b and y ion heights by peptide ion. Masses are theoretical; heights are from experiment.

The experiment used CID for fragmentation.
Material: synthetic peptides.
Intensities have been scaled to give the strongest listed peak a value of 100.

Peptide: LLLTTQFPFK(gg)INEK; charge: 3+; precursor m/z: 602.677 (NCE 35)
227.18	7	b2
340.26	1	b3
495.27	4	y7++
503.28	1	y4
568.81	3	y8++
632.84	1	y9++
683.36	6	y10++
733.89	12	y11++
790.43	100	y12++
846.97	3	y13++
989.54	3	y7

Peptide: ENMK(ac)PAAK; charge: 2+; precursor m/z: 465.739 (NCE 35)
147.11	3	y1
218.15	3	y2
244.09	2	b2
344.20	8	y6++
357.17	9	b6++
375.13	3	b3
386.24	100	y4
401.22	1	y7++
545.24	2	b4
556.35	13	y5
687.39	6	y6
784.37	2	b7

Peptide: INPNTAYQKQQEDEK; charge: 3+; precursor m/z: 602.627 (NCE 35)
228.13	100	b2
765.86	25	b13++
846.89	50	y14++

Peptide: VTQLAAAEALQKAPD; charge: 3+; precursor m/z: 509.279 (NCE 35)
201.12	3	b2
215.62	2	y4++
231.10	50	y2
302.13	5	y3
329.18	4	b3
336.19	4	y6++
371.71	3	y7++
430.23	11	y4
436.23	6	y8++
442.27	33	b4
471.75	14	y9++
513.30	2	b5
558.29	13	y5
584.34	12	b6
599.33	4	y12++
612.85	100	b12++
648.37	63	b13++
655.38	9	b7
663.36	7	y13++
671.37	10	y6
696.90	15	b14++
713.88	5	y14++
742.41	6	y7
784.42	9	b8
855.46	10	b9
968.54	3	b10
1096.60	8	b11

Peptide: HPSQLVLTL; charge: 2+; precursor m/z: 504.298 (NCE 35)
233.15	22	y2
235.12	1	b2
346.23	18	y3
388.23	10	b7++
438.75	100	b8++
445.30	3	y4
563.29	3	b5
662.36	28	b6
775.45	40	b7
876.49	9	b8

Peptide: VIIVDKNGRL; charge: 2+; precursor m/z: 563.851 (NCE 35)
213.16	18	b2
294.18	2	y5++
326.24	14	b3
345.22	3	y3
351.70	3	y6++
401.23	19	y7++
425.31	4	b4
457.77	100	y8++
459.27	17	y4
498.30	14	b9++
514.32	20	y9++
540.34	12	b5
587.36	23	y5
668.43	2	b6
702.39	39	y6
782.48	1	b7
801.46	43	y7
914.54	31	y8

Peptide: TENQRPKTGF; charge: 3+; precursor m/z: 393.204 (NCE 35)
166.09	2	y1
231.10	14	b2
315.15	4	b5++
353.21	3	y6++
417.24	9	y7++
474.26	100	y8++
506.76	3	b9++
538.78	31	y9++
549.30	7	y5

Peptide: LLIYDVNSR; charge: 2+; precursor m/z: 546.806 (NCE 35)
227.18	46	b2
262.15	2	y2
295.65	6	y5++
340.26	20	b3
376.19	9	y3
377.18	1	y6++
433.72	34	y7++
475.26	15	y4
490.26	4	y8++
503.32	8	b4
590.29	32	y5
618.35	5	b5
717.42	4	b6
753.35	92	y6
831.46	1	b7
866.44	100	y7
979.52	2	y8

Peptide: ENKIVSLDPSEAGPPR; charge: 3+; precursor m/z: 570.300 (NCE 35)
175.12	3	y1
185.12	2	y3++
213.63	2	y4++
272.17	5	y2
313.67	3	y6++
336.19	1	b6++
357.18	5	y7++
369.22	29	y3
372.19	2	b3
392.73	3	b7++
405.71	100	y8++
426.25	52	y4
450.25	10	b8++
463.22	40	y9++
485.27	5	b4
497.28	34	y5
498.77	10	b9++
519.76	6	y10++
542.29	6	b10++
584.34	13	b5
606.81	18	b11++
612.81	7	y12++
626.33	10	y6
642.33	13	b12++
669.36	4	y13++
670.84	11	b13++
671.37	12	b6
713.36	11	y7
719.36	3	b14++
733.40	4	y14++
767.89	12	b15++
784.46	11	b7
790.43	4	y15++
810.41	28	y8
899.48	32	b8
925.44	13	y9
1083.57	1	b10

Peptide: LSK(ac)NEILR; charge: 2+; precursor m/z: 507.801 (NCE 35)
175.12	25	y1
201.12	14	b2
243.14	3	b4++
288.20	37	y2
322.69	1	y5++
364.20	1	b6++
371.23	31	b3
401.29	32	y3
407.74	100	y6++
420.74	2	b7++
451.26	90	y7++
485.27	33	b4
530.33	26	y4
614.31	11	b5
644.37	88	y5
727.40	11	b6
814.48	63	y6
840.48	13	b7
901.51	31	y7

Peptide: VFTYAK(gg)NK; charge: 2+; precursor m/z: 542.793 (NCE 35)
247.14	32	b2
261.16	8	y2
348.19	19	b3
412.72	3	b6++
419.72	24	y6++
469.74	4	b7++
493.26	42	y7++
503.29	25	y3
511.26	20	b4
574.33	31	y4
582.29	6	b5
737.39	33	y5
824.43	7	b6
838.44	100	y6
938.47	7	b7
985.51	2	y7